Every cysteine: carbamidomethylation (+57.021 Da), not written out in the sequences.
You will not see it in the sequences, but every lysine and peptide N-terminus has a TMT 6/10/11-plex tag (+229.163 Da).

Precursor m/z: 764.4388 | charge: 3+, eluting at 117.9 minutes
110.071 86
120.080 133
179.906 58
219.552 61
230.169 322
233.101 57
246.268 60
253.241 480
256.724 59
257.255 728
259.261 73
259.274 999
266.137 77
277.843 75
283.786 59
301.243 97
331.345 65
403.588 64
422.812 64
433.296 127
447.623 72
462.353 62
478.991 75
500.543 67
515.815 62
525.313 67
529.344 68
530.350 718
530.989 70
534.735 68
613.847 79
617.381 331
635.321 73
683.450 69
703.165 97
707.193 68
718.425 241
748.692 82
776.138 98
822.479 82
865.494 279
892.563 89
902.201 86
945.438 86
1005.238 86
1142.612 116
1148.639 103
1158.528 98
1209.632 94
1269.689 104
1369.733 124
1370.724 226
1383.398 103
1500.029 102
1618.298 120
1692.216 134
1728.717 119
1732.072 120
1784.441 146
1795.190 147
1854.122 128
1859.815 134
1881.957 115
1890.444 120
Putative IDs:
* FKGTYGNTVFTSPGK | 0.99
Calculated monoisotopic mass: 2290.2930 Da
Mass error: +0.7 ppm
Intensity explained: 25%
Bond coverage: 7 of 14
Order taken from the database: F1-T4, Y5-N7, T8-V9, G14-K15
Peak assignments:
120.080	imm. F
230.169	intact tag
433.296	y2
530.350	y3
613.847	b7++
617.381	y4
718.425	y5
865.494	y6
892.563	b4

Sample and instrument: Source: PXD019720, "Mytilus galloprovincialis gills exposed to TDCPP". Organism(s): Mytilus galloprovincialis. Protease used: trypsin. Instrument | LTQ Orbitrap Elite.